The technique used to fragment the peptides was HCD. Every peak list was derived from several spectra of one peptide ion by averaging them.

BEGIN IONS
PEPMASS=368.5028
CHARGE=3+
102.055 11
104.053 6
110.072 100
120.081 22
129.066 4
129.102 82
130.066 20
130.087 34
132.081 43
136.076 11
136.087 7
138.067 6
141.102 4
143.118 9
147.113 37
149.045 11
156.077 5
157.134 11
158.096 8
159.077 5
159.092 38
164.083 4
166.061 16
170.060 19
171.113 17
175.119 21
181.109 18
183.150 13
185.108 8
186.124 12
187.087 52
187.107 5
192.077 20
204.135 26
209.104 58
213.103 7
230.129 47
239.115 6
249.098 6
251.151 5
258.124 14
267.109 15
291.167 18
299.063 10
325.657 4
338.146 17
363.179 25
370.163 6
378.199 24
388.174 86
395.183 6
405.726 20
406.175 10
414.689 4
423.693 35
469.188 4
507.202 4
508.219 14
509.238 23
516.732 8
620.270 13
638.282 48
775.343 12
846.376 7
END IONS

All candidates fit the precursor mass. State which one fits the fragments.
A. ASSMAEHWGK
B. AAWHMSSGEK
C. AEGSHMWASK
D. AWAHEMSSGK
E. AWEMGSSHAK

D
Number of matched b and y ions: 4 for A, 6 for B, 4 for C, 12 for D and 5 for E.

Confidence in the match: 99%
Peak assignments: E immonium 102.055 | M immonium 104.053 | H immonium 110.072 | y1-H2O 129.102 | y1-NH3 130.087 | y1 147.113 | W immonium 159.092 | int AH-CO 181.109 | y2-H2O 186.124 | y2-NH3 187.107 | y2 204.135 | int AH 209.104 | a2 230.129 | int HE-CO 239.115 | int HE-H2O 249.098 | b2 258.124 | int HE 267.109 | y3 291.167 | int AHE 338.146 | y4 378.199 | y7++ 388.174 | int WAH 395.183 | y8-H2O++ 414.689 | y8++ 423.693 | int AHEM 469.188 | y9-NH3++ 508.219 | y5 509.238 | y9++ 516.732 | y6-H2O 620.270 | y6 638.282 | y7 775.343 | y8 846.376